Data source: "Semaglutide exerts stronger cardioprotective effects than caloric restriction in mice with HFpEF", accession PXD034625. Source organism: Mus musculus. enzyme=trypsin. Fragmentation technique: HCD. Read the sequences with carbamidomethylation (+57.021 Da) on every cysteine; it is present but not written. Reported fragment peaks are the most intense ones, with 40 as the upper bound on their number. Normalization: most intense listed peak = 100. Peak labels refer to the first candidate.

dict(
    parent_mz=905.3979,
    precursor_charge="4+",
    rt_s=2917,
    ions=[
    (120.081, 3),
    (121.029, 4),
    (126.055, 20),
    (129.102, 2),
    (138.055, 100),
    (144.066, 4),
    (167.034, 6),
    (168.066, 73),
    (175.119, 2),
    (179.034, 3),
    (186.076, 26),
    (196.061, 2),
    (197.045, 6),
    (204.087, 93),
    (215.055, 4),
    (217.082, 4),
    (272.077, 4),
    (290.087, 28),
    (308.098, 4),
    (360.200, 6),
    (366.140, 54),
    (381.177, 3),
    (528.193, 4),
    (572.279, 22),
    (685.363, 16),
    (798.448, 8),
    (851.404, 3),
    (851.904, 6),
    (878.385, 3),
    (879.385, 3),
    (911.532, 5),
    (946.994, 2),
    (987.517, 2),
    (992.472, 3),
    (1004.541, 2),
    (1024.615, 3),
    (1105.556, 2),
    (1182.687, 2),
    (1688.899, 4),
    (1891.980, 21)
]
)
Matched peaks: 175.119 (y1 +R); 360.200 (y3 +QG); 572.279 (y5 +PD); 685.363 (y6 +L); 798.448 (y7 +I); 911.532 (y8 +L); 1024.615 (y9 +L); 1182.687 (y11 +SA); 1004.541 (b10); 987.517 (b10-NH3); 138.055 (ox HexNAc fragment); 144.066 (ox HexNAc fragment); 168.066 (ox HexNAc-2H2O); 186.076 (ox HexNAc-H2O); 204.087 (ox HexNAc); 290.087 (ox NeuGc-H2O); 308.098 (ox NeuGc); 366.140 (ox HexHexNAc); 528.193 (ox Hex2HexNAc); 1688.899 (Y0); 1891.980 (Y1)
Best hit: YTGN[+1929.6719]ASALLILPDQGR, probability 0.90
Chemical formula: C147H240N26O78; Bond coverage: 8 of 15; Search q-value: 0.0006; From protein: Serine protease inhibitor A3K (Serpina3k, P07759); Residues: 267-282; Protein's organism: Mus musculus; Neutral mass: 3617.562 Da; Residues whose order the peaks leave open: Y1-A5, S6-A7, P12-D13, Q14-G15